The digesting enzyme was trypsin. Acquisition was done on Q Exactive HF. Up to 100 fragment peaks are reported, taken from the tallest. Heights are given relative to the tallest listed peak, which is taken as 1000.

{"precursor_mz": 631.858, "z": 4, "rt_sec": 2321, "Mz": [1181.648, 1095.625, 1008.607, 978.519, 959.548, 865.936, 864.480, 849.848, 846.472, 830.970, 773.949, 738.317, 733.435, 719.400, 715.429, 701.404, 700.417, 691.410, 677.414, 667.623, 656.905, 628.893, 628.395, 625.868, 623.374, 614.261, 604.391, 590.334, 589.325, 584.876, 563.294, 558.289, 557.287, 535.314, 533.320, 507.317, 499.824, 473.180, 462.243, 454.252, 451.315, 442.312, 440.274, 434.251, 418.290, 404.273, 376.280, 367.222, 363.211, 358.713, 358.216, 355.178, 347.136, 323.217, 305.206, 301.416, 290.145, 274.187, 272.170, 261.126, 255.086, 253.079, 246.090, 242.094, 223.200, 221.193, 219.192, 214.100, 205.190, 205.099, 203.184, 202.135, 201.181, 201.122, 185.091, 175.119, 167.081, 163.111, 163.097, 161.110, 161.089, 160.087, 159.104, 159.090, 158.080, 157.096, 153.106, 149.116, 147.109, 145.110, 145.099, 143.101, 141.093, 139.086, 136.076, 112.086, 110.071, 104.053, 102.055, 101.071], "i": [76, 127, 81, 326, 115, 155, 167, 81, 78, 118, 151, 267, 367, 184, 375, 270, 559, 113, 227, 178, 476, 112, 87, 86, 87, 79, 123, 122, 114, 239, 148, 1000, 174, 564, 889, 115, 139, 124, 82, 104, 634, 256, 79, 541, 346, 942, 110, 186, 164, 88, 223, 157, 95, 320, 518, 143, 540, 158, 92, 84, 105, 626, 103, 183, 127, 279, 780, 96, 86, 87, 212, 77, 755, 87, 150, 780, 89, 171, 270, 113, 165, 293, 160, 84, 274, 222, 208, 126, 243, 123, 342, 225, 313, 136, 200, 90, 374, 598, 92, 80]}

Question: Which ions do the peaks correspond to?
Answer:
b2	533.320
y1	451.315
M immonium	104.053
y8 2+	700.417
b1	434.251
y7 2+	656.905
b4-H2O	715.429
b4	733.435
b6	978.519
y2 2+	442.312
y5 2+	584.876
b5	864.480
y9 2+	773.949
y3 2+	499.824
a3	604.391
y10 2+	830.970
y8-H2O 2+	691.410
y6 2+ 13C	628.893
int. TMN	347.136
E immonium	102.055
y6 2+	628.395
b5-H2O	846.472

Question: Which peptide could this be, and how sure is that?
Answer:
1) [+304.2054]-EVVTMNFSGSGLDK[+304.2054]K[+304.2054] | 0.99